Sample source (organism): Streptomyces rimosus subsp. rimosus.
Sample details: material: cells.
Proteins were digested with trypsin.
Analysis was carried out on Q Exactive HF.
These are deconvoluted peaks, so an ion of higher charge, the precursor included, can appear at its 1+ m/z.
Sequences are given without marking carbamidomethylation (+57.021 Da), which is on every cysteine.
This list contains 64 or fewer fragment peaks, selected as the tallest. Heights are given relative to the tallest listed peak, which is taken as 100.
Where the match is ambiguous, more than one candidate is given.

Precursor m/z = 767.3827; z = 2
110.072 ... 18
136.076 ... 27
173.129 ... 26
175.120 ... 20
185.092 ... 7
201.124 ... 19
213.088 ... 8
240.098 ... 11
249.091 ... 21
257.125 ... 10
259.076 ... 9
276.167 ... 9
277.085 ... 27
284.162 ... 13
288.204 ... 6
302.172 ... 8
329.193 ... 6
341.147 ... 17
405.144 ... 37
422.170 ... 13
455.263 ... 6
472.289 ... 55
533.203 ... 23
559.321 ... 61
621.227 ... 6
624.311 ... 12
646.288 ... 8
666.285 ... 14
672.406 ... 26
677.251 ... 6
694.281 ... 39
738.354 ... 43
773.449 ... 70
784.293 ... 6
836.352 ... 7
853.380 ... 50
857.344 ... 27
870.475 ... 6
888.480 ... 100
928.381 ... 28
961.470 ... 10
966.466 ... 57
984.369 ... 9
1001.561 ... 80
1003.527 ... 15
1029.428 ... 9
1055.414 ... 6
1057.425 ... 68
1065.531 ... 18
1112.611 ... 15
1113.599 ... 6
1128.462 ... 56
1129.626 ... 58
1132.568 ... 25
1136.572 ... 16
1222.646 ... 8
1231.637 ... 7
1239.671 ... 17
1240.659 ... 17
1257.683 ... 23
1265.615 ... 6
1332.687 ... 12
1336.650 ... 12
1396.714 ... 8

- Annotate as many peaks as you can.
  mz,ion
175.120,y1
276.167,y2
472.289,y4
559.321,y5
672.406,y6
773.449,y7
888.480,y8
1001.561,y9
1129.626,y10
1257.683,y11
277.085,b2
405.144,b3
533.203,b4
646.288,b5
455.263,y4-NH3
870.475,y8-H2O
1239.671,y11-H2O
1240.659,y11-NH3
213.088,b2-CH4SO
259.076,b2-H2O
341.147,b3-CH4SO
249.091,a2
173.129,LS-CO internal
185.092,SP internal
201.124,LS internal
257.125,QQ internal
284.162,SPV internal
302.172,TLS internal

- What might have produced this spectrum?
    M[+15.9949]EQQLDTLSPVTR 0.99

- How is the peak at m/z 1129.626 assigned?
  The signal at m/z 1129.626 is annotated y10: the last 10 residues (QLDTLSPVTR), charge 1+.

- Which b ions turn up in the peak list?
  b2, b3, b4 and b5.

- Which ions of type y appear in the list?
  y1, y2, y4, y5, y6, y7, y8, y9, y10 and y11.

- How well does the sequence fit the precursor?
  +0.3 ppm, based on a calculated m/z of 767.3825.